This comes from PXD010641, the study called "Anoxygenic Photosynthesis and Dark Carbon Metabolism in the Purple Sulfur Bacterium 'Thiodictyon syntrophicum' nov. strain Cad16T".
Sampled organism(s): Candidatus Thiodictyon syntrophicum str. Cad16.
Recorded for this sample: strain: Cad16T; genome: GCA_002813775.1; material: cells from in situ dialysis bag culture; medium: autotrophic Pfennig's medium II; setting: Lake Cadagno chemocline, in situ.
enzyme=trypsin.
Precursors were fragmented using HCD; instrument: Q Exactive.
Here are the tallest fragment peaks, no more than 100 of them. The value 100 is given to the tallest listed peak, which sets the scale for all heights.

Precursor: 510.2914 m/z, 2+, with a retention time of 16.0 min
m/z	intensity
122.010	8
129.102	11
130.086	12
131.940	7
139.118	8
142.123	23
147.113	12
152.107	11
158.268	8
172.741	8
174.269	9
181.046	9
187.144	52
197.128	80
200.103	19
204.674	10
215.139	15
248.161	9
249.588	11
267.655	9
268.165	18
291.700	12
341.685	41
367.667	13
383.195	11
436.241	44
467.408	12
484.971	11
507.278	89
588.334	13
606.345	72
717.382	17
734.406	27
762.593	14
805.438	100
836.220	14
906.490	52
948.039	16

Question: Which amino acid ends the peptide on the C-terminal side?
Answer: Lysine [K].

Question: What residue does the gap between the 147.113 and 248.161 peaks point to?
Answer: Delta = 101.048; match: threonine (T) (residue mass 101.048).

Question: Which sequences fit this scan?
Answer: LTAQVASTTK, 0.99

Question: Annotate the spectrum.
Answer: 129.102 y1-H2O, 130.086 y1-NH3, 147.113 y1, 187.144 a2, 197.128 b2-H2O, 200.103 internal-AQ, 215.139 b2, 248.161 y2, 268.165 b3-H2O, 436.241 y4, 507.278 y5, 588.334 y6-H2O, 606.345 y6, 717.382 y7-NH3, 734.406 y7, 805.438 y8, 906.490 y9

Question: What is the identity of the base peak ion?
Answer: m/z 805.438 is due to y8, that is, the last 8 residues (AQVASTTK), charge 1+.